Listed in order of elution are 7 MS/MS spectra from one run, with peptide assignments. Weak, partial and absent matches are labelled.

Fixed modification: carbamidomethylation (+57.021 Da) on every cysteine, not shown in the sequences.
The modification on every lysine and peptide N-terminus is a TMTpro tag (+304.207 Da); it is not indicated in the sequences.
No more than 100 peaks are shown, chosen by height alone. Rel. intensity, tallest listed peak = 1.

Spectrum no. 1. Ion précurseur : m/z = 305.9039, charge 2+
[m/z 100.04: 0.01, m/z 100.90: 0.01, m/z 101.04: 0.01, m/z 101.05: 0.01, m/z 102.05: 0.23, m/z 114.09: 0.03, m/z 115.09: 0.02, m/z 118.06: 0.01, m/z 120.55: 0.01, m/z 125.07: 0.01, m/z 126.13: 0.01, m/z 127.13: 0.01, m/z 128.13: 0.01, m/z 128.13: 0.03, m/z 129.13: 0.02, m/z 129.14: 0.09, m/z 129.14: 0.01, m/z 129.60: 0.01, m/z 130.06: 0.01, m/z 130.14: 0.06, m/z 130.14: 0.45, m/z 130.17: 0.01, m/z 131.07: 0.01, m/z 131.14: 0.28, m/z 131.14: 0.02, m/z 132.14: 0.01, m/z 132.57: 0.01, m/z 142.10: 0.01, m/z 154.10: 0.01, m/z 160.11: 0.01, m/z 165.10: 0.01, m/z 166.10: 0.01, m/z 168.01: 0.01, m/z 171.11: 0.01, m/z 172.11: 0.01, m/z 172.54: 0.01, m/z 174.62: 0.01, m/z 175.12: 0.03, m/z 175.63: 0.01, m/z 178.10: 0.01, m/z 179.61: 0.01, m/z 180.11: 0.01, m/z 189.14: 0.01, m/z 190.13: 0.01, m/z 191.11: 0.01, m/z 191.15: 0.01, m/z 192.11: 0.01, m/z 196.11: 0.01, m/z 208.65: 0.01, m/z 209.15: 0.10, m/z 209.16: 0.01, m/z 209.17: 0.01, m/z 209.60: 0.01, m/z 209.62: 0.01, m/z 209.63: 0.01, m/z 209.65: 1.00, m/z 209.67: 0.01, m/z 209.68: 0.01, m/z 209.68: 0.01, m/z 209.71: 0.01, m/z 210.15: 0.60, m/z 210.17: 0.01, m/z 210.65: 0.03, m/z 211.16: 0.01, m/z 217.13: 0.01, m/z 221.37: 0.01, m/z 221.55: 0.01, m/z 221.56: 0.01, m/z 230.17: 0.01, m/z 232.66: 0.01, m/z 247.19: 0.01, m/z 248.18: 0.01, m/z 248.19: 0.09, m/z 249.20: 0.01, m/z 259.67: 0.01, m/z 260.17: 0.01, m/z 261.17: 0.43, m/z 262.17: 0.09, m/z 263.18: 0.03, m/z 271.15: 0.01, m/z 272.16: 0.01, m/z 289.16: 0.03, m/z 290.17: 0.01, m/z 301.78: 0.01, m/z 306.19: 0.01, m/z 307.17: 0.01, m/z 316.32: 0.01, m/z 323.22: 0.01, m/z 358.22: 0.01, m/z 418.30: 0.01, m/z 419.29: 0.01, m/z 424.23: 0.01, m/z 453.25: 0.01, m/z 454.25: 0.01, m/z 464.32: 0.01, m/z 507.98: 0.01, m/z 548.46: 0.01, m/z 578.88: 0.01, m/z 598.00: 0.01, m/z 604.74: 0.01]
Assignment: no reliable match

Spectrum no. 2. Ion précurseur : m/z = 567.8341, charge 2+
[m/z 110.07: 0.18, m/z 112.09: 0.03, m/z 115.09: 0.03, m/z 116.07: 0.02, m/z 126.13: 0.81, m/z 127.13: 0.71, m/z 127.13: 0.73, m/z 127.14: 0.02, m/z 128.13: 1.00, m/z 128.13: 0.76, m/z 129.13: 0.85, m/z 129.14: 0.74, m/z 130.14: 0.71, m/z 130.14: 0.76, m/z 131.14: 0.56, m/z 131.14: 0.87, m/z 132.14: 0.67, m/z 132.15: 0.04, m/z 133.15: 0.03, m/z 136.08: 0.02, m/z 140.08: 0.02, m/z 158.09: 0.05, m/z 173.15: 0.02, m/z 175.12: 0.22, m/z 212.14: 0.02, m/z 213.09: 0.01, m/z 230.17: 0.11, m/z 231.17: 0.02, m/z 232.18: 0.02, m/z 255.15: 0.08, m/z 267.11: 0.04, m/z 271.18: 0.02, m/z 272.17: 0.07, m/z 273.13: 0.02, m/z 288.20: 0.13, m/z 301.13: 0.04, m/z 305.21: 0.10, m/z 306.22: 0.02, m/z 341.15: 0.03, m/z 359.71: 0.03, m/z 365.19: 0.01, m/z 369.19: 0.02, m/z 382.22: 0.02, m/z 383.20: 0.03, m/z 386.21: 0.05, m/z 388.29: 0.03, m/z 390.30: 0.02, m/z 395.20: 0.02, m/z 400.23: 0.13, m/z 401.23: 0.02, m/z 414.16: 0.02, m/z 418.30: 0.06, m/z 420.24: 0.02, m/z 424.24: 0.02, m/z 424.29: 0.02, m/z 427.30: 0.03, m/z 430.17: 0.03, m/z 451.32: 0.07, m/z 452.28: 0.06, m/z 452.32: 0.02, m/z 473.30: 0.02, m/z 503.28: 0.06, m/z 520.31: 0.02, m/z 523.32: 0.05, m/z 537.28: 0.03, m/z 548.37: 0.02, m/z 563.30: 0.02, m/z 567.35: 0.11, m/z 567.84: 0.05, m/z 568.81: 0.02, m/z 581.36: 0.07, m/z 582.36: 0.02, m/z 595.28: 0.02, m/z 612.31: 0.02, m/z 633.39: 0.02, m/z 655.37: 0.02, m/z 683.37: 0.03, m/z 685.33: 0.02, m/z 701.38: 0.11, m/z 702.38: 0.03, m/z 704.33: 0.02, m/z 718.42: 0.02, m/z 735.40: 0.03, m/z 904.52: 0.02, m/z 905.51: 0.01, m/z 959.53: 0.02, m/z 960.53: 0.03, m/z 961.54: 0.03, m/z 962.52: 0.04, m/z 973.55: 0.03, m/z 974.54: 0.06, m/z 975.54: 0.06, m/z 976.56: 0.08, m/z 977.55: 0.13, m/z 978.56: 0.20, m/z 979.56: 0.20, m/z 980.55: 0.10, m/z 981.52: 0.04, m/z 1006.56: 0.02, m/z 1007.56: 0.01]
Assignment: unassigned

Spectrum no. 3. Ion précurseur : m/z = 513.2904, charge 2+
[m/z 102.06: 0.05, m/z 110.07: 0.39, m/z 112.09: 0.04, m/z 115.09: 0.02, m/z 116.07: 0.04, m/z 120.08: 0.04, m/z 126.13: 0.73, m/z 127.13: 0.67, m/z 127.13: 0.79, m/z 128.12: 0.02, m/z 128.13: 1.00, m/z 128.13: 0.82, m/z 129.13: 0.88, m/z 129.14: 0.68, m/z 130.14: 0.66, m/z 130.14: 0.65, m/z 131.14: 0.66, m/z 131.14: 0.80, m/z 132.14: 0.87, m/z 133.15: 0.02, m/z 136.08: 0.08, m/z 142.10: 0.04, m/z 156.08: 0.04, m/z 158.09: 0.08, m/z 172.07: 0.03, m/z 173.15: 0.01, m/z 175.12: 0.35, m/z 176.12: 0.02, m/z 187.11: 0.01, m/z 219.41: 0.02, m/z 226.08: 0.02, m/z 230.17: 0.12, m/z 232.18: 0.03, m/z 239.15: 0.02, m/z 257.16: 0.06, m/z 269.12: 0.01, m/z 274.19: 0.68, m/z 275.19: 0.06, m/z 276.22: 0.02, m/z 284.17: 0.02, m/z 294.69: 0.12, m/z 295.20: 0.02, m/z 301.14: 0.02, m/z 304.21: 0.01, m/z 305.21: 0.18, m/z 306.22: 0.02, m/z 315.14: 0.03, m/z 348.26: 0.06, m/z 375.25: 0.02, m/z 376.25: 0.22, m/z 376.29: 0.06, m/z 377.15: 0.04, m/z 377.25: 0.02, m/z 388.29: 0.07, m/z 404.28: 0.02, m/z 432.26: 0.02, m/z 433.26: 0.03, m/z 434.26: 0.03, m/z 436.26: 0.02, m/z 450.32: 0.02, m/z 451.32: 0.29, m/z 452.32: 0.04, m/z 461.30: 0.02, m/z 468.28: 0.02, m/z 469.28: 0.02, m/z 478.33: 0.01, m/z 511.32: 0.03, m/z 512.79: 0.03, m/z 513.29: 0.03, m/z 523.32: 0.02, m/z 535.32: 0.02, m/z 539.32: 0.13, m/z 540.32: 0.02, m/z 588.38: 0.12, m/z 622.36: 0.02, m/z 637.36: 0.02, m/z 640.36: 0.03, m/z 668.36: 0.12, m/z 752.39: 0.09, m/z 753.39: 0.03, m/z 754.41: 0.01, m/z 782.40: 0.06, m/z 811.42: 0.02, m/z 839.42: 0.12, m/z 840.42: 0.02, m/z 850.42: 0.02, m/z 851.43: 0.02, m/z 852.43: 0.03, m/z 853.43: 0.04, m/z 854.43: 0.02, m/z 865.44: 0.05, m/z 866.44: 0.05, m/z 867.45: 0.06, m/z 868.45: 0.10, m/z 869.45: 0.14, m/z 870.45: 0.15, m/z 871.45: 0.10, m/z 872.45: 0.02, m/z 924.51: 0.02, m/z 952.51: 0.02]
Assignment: AFGGDVR
Conf.: moderate
Fragment matches:
ion	m/z
immonium R-NH3	112.09
immonium F	120.08
reporter ion	126.13
reporter ion	127.13
reporter ion	127.13
reporter ion	128.12
reporter ion	128.13
reporter ion	128.13
reporter ion	129.13
reporter ion	129.14
reporter ion	130.14
reporter ion	130.14
reporter ion	131.14
reporter ion	131.14
reporter ion	132.14
reporter ion	133.15
y(1)-NH3	158.09
y(1)	175.12
y(1) M+1	176.12
y(2)-NH3	257.16
y(2)	274.19
y(2) M+1	275.19
cleaved tag	305.21
cleaved tag M+1	306.22
a(1)	348.26
b(1)	376.25
int(FGGD)	377.15
b(1) M+1	377.25
precursor^2	513.29
b(2)	523.32
b(4)	637.36
b(5)	752.39
b(5) M+1	753.39
Likely co-fragmented peptide: AYENGIHK, 3+, precursor 513.96. Ions: y(1) 451.32, b(2) 539.32, y(2) 588.38, b(3) 668.36, b(4) 782.40, b(5) 839.42, b(6) 952.51

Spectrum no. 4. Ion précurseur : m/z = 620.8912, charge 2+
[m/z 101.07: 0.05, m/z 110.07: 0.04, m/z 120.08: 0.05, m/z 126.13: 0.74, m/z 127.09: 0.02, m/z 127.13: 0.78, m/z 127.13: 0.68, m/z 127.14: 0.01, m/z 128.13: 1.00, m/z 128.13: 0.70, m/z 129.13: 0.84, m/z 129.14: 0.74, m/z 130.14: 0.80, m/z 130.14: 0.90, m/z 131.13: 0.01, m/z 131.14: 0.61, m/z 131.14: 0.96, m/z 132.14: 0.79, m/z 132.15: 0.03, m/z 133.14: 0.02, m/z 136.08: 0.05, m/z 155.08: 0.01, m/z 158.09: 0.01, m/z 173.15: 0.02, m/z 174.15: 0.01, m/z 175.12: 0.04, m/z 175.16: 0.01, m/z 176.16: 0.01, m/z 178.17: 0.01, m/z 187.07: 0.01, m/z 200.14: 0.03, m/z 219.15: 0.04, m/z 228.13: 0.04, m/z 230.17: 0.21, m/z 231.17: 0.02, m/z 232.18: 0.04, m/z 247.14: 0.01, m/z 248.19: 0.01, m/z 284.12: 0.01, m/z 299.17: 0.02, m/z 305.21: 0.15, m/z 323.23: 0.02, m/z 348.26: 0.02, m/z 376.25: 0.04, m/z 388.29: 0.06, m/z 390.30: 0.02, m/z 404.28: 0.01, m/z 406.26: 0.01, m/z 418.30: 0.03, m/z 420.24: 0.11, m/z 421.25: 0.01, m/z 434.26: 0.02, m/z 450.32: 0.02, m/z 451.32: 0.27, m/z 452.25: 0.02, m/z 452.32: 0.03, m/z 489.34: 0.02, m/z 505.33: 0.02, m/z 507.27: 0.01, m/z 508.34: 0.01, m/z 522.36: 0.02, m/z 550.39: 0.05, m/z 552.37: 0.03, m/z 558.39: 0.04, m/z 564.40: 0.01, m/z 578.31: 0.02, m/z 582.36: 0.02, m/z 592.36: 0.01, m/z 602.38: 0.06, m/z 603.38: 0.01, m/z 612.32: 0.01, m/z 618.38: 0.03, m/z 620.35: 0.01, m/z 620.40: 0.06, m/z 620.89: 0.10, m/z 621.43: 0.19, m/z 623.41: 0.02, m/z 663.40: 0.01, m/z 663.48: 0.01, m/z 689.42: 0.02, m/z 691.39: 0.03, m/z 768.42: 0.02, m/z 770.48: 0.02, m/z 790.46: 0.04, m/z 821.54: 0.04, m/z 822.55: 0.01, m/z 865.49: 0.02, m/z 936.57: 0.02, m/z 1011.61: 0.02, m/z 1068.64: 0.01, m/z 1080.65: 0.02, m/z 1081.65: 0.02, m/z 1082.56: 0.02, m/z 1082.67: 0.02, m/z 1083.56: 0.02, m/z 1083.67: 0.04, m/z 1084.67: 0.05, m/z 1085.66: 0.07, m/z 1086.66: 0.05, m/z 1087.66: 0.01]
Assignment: no reliable match

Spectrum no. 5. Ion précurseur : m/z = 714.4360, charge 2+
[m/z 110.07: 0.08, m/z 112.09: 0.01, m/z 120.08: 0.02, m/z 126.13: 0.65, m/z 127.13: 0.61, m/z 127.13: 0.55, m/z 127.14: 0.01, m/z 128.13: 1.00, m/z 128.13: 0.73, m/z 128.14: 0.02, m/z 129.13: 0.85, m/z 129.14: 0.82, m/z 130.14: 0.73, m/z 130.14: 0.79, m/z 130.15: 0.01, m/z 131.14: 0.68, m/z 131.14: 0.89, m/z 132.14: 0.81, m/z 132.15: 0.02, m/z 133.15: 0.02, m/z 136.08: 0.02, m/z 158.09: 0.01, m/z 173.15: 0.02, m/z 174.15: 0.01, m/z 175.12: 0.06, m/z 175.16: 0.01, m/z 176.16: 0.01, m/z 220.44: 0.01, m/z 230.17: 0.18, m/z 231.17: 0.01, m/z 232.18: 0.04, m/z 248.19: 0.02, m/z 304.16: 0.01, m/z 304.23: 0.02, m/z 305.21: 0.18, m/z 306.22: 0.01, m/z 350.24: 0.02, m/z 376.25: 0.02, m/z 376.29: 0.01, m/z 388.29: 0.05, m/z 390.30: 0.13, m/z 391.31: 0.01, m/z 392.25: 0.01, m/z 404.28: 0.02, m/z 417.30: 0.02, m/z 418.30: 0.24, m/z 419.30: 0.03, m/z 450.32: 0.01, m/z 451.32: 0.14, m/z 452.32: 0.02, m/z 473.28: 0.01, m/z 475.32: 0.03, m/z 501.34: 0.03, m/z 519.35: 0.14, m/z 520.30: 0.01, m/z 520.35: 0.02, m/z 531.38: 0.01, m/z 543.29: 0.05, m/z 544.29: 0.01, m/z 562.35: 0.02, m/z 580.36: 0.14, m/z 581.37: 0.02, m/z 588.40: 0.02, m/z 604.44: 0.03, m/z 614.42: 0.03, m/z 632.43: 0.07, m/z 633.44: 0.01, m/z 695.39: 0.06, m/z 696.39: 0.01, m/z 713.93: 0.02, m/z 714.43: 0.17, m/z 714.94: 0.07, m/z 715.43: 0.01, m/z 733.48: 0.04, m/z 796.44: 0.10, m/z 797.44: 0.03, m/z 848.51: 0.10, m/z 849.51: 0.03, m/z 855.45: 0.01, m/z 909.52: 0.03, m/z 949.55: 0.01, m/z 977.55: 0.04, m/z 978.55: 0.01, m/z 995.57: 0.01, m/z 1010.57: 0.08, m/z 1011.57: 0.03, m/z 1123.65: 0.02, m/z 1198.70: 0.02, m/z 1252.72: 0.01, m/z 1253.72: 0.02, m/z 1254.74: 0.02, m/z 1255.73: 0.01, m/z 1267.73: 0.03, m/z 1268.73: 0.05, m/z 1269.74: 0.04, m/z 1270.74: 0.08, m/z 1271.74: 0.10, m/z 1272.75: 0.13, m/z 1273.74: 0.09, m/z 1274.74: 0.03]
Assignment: LITTDEK
Conf.: weak
Not ruled out: LLTTDEK, weak
Fragment matches for the first candidate:
ion	m/z
reporter ion	126.13
reporter ion	127.13
reporter ion	127.13
reporter ion	127.14
reporter ion	128.13
reporter ion	128.13
reporter ion	128.14
reporter ion	129.13
reporter ion	129.14
reporter ion	130.14
reporter ion	130.14
reporter ion	130.15
reporter ion	131.14
reporter ion	131.14
reporter ion	132.14
reporter ion	132.15
reporter ion	133.15
cleaved tag	305.21
cleaved tag M+1	306.22
a(1)	390.30
a(1) M+1	391.31
b(1)	418.30
b(1) M+1	419.30
y(1)	451.32
y(1) M+1	452.32
b(2)	531.38
y(2)-H2O	562.35
y(2)	580.36
y(2) M+1	581.37
a(3)	604.44
b(3)-H2O	614.42
b(3)	632.43
b(3) M+1	633.44
y(3)	695.39
y(3) M+1	696.39
precursor^2	714.43
precursor^2 M+1	714.94
precursor^2 M+2	715.43
b(4)	733.48
y(4)	796.44
y(4) M+1	797.44
b(5)	848.51
b(5) M+1	849.51
a(6)	949.55
b(6)	977.55
b(6) M+1	978.55
y(6)	1010.57
y(6) M+1	1011.57

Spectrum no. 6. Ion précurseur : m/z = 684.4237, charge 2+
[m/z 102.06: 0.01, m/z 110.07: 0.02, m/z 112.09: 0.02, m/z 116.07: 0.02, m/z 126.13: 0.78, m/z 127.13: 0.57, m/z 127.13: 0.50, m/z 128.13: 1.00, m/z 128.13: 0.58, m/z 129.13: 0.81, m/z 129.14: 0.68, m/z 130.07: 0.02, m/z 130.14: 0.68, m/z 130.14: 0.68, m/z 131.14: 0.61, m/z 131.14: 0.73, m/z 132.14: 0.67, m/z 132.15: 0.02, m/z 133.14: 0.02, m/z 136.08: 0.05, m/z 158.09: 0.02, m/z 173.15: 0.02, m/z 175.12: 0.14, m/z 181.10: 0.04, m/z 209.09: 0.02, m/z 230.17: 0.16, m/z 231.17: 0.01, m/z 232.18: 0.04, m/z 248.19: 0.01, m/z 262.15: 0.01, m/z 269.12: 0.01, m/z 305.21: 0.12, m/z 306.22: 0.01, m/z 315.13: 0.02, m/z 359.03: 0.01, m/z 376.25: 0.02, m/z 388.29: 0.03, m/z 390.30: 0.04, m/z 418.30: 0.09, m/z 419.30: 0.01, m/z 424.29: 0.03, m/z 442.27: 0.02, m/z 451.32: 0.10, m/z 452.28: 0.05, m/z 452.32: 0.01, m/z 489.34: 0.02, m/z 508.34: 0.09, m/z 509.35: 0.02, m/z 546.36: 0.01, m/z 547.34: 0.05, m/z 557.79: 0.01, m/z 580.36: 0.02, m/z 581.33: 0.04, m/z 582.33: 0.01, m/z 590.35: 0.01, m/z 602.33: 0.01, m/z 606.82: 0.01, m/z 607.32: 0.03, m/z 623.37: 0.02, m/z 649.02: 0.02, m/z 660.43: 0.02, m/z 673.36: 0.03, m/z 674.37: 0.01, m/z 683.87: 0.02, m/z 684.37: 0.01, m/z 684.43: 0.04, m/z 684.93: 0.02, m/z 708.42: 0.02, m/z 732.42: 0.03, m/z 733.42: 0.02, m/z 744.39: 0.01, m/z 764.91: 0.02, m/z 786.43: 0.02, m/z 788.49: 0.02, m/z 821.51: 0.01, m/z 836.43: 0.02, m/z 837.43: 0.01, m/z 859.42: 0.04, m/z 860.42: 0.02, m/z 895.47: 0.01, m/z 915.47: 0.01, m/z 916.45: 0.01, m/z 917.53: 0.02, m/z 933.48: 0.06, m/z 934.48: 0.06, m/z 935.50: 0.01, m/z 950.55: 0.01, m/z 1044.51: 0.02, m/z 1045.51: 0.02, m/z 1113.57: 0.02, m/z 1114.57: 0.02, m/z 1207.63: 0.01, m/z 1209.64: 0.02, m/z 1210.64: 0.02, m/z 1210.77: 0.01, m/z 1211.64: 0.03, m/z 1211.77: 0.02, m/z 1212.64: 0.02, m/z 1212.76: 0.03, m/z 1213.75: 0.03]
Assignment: EILAGEK
Conf.: very weak
Not ruled out: IELAGEK, very weak
Fragment matches for the first candidate:
ion	m/z
immonium E	102.06
reporter ion	126.13
reporter ion	127.13
reporter ion	127.13
reporter ion	128.13
reporter ion	128.13
reporter ion	129.13
reporter ion	129.14
reporter ion	130.14
reporter ion	130.14
reporter ion	131.14
reporter ion	131.14
reporter ion	132.14
reporter ion	132.15
reporter ion	133.14
cleaved tag	305.21
cleaved tag M+1	306.22
y(1)	451.32
y(1) M+1	452.32
b(2)	547.34
y(2)	580.36
b(3)	660.43
precursor^2	684.43
precursor^2 M+1	684.93
y(4)	708.42
b(5)	788.49
y(5)	821.51
b(6)	917.53

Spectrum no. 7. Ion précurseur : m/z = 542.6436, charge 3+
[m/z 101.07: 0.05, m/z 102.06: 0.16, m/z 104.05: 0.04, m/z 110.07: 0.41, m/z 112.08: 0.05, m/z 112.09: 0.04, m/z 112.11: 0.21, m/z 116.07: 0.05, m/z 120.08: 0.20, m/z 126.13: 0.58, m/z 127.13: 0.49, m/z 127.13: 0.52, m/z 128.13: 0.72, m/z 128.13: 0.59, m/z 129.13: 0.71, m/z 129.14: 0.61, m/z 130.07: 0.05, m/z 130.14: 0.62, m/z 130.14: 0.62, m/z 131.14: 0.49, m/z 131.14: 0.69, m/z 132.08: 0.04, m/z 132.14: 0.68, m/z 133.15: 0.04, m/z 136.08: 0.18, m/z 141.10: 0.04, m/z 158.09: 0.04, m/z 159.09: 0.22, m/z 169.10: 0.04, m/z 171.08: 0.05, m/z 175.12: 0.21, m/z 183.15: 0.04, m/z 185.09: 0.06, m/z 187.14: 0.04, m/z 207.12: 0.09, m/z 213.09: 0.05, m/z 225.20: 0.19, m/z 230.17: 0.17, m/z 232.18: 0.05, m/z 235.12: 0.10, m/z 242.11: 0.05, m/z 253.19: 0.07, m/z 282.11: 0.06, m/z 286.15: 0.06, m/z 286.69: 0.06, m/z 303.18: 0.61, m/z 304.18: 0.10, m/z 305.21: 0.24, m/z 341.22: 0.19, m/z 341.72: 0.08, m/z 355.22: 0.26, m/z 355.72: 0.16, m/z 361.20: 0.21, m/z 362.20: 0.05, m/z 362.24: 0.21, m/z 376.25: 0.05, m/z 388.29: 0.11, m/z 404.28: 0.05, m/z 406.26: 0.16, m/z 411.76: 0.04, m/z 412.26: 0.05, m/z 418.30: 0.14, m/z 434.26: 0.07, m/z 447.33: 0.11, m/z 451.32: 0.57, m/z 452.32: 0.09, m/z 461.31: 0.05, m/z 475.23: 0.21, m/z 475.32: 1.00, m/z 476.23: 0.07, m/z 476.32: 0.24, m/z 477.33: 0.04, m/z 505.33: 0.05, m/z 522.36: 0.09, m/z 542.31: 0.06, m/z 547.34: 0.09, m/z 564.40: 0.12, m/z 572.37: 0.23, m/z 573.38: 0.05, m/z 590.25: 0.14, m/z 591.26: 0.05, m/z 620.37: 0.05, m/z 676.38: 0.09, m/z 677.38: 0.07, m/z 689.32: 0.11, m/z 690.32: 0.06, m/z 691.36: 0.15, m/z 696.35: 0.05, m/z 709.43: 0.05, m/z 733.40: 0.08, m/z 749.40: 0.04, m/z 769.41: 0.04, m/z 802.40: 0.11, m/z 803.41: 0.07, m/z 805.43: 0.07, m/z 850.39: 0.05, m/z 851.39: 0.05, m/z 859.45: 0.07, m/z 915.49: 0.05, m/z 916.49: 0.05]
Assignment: no confident match

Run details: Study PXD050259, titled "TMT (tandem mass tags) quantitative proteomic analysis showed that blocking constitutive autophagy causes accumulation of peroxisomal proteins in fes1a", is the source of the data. The sample derives from Arabidopsis thaliana. The study asks how autophagy contributes to acquired thermotolerance in Arabidopsis lacking the HSP70 co-chaperone FES1a. atg7 and atg7 fes1a seedlings were heat-acclimated, exposed to lethal heat stress and allowed to recover for 24 h, with unstressed seedlings as controls, in three biological replicates. Proteomes were compared by TMT quantitative proteomics. Digestion: trypsin. Measured on Q Exactive HF (HCD).